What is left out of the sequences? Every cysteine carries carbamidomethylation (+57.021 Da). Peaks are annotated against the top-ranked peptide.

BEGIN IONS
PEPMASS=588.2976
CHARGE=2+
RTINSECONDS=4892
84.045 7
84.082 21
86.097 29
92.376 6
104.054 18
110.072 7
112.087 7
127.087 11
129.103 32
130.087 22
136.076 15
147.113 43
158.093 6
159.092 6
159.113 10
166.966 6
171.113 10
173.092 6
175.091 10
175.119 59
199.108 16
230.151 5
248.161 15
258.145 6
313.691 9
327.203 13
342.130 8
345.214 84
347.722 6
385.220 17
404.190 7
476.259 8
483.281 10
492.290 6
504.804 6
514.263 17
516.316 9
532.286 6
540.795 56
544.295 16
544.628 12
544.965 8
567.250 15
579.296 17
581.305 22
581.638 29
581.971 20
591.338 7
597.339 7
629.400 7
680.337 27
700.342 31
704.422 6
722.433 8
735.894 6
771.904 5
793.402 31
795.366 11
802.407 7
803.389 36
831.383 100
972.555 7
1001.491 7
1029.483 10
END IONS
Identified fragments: 147.113 is y1, 248.161 is y2, 345.214 is y3, 476.259 is y4, 385.220 is b3, 514.263 is b4, 700.342 is b5, 831.383 is b6, 1029.483 is b8, 129.103 is y1-H2O, 130.087 is y1-NH3, 230.151 is y2-H2O, 327.203 is y3-H2O, 803.389 is a6, 1001.491 is a8, 579.296 is prec-H2O++, 171.113 is int. PT-CO, 199.108 is int. PT, 84.045 is E-H2O immonium, 84.082 is K-NH3 immonium, 86.097 is L/I immonium, 104.054 is M immonium, 112.087 is R-NH3 immonium, 159.092 is W immonium
Top hit: RLDEWMPTK
Confidence: 99%
PTMs: none; Formula: C52H82N14O15S; Matched intensity: 52%; Bond coverage: 6 of 8; Protein: Large ribosomal subunit protein mL39 (Mrpl39, Q9JKF7); Position in protein: 185-193
Further peaks fit a co-eluting peptide: EAIRRLPEDLYNDR, charge 3, m/z 587.31; its peaks: 175.119 is y1, 404.190 is y3, 567.250 is y4, 680.337 is y5, 795.366 is y6

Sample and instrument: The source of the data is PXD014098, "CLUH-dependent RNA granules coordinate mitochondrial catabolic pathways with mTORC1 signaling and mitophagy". The sample was prepared from Mus musculus. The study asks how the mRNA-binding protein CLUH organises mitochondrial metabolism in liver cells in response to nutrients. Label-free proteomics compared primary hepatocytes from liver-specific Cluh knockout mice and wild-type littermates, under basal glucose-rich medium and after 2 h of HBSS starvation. Sample conditions: material: primary hepatocytes; genotype: liver-specific Cluh knockout. Digestion protease: trypsin. Instrument and fragmentation method: Q Exactive, HCD.